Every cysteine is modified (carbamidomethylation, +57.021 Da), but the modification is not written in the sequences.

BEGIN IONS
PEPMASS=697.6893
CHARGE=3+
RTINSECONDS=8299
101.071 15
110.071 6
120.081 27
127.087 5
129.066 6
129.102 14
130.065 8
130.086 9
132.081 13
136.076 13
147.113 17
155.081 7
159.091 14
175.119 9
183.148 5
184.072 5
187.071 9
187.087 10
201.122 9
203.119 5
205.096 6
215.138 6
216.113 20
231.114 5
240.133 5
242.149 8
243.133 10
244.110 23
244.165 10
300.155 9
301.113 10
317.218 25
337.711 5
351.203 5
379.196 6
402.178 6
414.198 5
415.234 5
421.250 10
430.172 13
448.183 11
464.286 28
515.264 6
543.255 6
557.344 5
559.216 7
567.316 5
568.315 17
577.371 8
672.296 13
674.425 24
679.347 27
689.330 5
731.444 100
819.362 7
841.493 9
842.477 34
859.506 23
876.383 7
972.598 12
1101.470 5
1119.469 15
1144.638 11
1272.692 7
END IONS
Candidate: GWGELEFGAGDLQGPLFGLK (prob. 0.99)
Modified residues: none; Calculated monoisotopic mass: 2090.0473 Da; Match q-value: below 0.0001; Measured neutral mass: 2090.046 Da; Order not fixed by the main ion series: G1-W2, G3-E4, G10-D11, G18-L19
Fragment matches: 147.11 is y1, 317.22 is y3, 464.29 is y4, 577.37 is y5, 674.43 is y6, 337.71 is y6 2+, 731.44 is y7, 859.51 is y8, 972.60 is y9, 1144.64 is y11, 1272.69 is y13, 244.11 is b2, 430.17 is b4, 543.26 is b5, 672.30 is b6, 819.36 is b7, 876.38 is b8, 1119.47 is b11, 129.10 is y1-H2O, 130.09 is y1-NH3, 842.48 is y8-NH3, 1101.47 is b11-H2O, 216.11 is a2, 402.18 is a4, 515.26 is a5, 127.09 is internal GP-CO, 129.07 is internal GA, 155.08 is internal GP, 187.07 is internal GE, 205.10 is internal FG, 215.14 is internal EL-CO, 242.15 is internal LQ, 243.13 is internal EL, 300.16 is internal GEL, 301.11 is internal GAGD, 414.20 is internal GDLQ, 415.23 is internal GPLF, 101.07 is immonium Q, 120.08 is immonium F, 159.09 is immonium W

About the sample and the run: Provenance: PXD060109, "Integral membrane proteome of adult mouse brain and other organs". Species of origin: Mus musculus. Recorded for this sample: genotype: wild type; material: forebrain; extract: integral membrane fraction (carbonate-extracted); time: adult. Proteins were proteolysed with trypsin.